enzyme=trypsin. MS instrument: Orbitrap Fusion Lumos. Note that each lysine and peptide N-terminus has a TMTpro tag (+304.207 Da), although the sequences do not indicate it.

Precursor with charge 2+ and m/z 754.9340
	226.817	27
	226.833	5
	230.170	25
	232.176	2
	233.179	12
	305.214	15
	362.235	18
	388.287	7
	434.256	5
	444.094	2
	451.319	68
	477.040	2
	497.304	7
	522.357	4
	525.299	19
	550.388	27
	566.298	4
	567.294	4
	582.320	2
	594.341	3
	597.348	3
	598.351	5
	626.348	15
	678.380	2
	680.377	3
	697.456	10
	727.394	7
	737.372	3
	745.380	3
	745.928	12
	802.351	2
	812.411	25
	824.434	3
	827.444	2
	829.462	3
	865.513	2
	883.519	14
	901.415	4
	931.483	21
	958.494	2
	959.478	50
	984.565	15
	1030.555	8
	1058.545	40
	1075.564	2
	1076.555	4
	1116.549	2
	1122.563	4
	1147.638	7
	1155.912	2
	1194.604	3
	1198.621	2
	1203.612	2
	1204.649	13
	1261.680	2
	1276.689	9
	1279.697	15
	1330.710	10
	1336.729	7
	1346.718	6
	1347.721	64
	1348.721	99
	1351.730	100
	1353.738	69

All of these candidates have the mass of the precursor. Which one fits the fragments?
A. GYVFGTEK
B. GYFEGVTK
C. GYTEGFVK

Option C.

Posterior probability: 99%
Annotated peaks: 305.214 (cleaved tag) | 362.235 (b1) | 451.319 (y1) | 497.304 (a2) | 525.299 (b2) | 550.388 (y2) | 598.351 (a3) | 626.348 (b3) | 697.456 (y3) | 737.372 (b4-18) | 745.928 (prec-18^2+) | 812.411 (b5) | 865.513 (y5-18) | 883.519 (y5) | 931.483 (a6) | 959.478 (b6) | 984.565 (y6) | 1030.555 (a7) | 1058.545 (b7) | 1147.638 (y7)